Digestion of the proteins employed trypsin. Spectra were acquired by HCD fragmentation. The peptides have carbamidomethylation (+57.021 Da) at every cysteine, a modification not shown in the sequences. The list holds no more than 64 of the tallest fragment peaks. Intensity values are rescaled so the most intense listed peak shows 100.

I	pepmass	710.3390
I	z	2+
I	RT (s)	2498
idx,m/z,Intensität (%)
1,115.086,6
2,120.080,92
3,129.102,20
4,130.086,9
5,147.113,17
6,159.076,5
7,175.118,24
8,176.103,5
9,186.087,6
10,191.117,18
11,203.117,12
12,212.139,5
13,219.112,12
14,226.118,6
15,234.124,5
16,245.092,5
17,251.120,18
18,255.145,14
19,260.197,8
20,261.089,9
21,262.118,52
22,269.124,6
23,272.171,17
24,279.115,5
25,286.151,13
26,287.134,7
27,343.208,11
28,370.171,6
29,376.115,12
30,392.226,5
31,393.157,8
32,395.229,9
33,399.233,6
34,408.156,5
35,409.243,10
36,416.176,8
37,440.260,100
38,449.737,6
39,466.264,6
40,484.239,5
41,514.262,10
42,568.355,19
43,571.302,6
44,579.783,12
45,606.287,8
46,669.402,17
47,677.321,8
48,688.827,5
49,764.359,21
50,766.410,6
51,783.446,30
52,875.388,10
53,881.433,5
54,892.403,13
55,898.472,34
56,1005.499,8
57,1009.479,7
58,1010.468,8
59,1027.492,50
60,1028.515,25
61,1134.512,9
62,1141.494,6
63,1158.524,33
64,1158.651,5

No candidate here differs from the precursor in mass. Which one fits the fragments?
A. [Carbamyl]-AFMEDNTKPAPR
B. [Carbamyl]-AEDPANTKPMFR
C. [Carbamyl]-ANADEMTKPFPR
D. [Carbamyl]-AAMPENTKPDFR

A = [Carbamyl]-AFMEDNTKPAPR.

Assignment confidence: 99%
Explained peaks:
440.260 → y4
120.080 → immonium F
262.118 → b2
898.472 → y8
783.446 → y7
175.118 → y1
568.355 → y5
251.120 → internal FM-CO
272.171 → y2
669.402 → y6
255.145 → y2-NH3
579.783 → y10²⁺
376.115 → internal MED
343.208 → y3
514.262 → y9²⁺
261.089 → internal ME
393.157 → b3
449.737 → y8²⁺
279.115 → internal FM
408.156 → internal FME
392.226 → y7²⁺
234.124 → a2